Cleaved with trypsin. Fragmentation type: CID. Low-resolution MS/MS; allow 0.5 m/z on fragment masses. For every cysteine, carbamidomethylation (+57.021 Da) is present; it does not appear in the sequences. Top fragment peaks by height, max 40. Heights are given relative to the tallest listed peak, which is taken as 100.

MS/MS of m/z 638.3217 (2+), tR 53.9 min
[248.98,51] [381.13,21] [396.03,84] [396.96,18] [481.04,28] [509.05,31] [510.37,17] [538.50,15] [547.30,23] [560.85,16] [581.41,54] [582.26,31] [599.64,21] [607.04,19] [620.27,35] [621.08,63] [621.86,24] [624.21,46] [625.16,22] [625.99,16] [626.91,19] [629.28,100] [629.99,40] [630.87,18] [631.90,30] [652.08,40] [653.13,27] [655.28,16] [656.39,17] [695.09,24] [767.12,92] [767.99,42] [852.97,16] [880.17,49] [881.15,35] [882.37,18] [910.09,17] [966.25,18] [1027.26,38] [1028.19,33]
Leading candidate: (pyro)-QHFLDASIAYK
Assignment confidence: 99%
Mods: cyclisation to pyroglutamate on the N-terminus
Formula: C60H86N14O17
Calculated monoisotopic mass: 1274.6295 Da
Precursor mass error: -0.5 ppm
Matched intensity: 64%
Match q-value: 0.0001
Observed mass: 1274.629 Da
Assigned peaks: b2 (248.98), y3 (381.13), b3 (396.03), b3+i (396.96), a4 (481.04), b4 (509.05), y5 (581.41), b5-NH3 (607.04), b5 (624.21), b5+i (625.16), parent-H2O²⁺ (629.28), parent-NH3²⁺ (629.99), y6 (652.08), b6 (695.09), y7 (767.12), y7+i (767.99), y8 (880.17), y8+i (881.15), b9 (966.25), y9 (1027.26)